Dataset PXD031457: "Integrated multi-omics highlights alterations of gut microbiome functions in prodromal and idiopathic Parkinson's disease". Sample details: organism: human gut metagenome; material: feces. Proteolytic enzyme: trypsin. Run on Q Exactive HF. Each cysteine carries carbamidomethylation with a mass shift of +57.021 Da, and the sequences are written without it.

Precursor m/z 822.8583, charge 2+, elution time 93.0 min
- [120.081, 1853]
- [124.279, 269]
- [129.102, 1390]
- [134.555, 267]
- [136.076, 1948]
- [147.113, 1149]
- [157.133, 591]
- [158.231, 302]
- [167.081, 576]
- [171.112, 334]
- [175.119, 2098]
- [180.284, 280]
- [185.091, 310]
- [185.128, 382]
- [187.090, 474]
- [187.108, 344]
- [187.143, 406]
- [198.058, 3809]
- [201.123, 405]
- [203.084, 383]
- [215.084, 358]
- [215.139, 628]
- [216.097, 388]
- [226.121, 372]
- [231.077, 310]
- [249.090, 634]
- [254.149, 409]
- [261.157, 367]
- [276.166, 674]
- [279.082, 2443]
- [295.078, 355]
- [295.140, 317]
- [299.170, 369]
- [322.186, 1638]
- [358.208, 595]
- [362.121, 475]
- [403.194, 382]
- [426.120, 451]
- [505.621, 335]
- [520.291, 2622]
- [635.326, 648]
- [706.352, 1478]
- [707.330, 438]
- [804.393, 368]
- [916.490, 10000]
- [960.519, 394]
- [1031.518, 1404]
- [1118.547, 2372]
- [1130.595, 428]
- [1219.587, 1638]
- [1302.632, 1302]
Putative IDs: {"M[Oxidation]MM[Oxidation]TSDPIADMLTR": "50%", "MM[Oxidation]M[Oxidation]TSDPIADMLTR": "35%", "M[Oxidation]M[Oxidation]MTSDPIADMLTR": "10%"}
Localization is not certain.
Neutral mass: 1643.702 Da
Matched peaks, assuming the first: 157.133 = int. IA-CO; 175.119 = y1; 185.128 = int. IA; 187.143 = int. LT-CO; 215.084 = b2-CH4SO; 215.139 = int. LT; 231.077 = int. M[Oxidation]T-H2O; 249.090 = int. M[Oxidation]T; 276.166 = y2; 279.082 = b2; 362.121 = b3-CH4SO; 426.120 = b3; 520.291 = y4; 635.326 = y5; 706.352 = y6; 916.490 = y8; 1031.518 = y9; 1118.547 = y10; 1219.587 = y11; 1302.632 = y12-CH4SO